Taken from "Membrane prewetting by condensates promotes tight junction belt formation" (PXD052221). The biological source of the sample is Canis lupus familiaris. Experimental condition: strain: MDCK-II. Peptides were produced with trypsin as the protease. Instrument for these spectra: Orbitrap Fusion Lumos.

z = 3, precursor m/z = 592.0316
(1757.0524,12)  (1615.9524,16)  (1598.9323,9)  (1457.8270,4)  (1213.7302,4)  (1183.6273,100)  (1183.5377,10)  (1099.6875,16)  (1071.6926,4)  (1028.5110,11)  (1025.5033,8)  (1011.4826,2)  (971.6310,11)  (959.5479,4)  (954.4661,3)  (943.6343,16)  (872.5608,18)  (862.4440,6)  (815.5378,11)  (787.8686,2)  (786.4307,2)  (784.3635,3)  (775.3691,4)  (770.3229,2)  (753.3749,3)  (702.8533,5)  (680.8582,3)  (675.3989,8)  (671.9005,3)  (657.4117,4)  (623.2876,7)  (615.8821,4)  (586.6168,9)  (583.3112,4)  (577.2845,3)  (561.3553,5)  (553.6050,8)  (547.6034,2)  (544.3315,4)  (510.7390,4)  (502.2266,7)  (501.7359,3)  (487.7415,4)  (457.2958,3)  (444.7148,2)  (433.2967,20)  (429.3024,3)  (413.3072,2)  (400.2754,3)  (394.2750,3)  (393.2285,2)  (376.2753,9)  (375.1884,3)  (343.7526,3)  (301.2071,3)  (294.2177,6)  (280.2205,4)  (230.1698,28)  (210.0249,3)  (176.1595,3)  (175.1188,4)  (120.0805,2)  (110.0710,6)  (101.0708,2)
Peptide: [TMT6plex]-K[TMT6plex]VEGVQNQGK[TMT6plex] (99%)
Mods: a TMT 6/10/11-plex tag on the N-terminus, a TMT 6/10/11-plex tag on K1 and a TMT 6/10/11-plex tag on K10; Elemental formula: C69[13C]12H139N18[15N]3O22; Monoisotopic mass: 1773.0717 Da; Mass error: +0.7 ppm; Bonds covered: 9 of 9; Protein match: Ribosome-binding protein 1 (RRBP1, Q28298); Protein positions: 401-410; Neutral mass: 1773.073 Da
Marked peaks: 376.2753 -> y1 | 433.2967 -> y2 | 561.3553 -> y3 | 675.3989 -> y4 | 959.5479 -> y7 | 294.2177 -> b1++ | 343.7526 -> b2++ | 815.5378 -> b3 | 872.5608 -> b4 | 971.6310 -> b5 | 1099.6875 -> b6 | 1213.7302 -> b7 | 544.3315 -> y3-NH3 | 786.4307 -> y5-NH3 | 943.6343 -> a5 | 1071.6926 -> a6 | 101.0708 -> imm(Q) | 230.1698 -> intact tag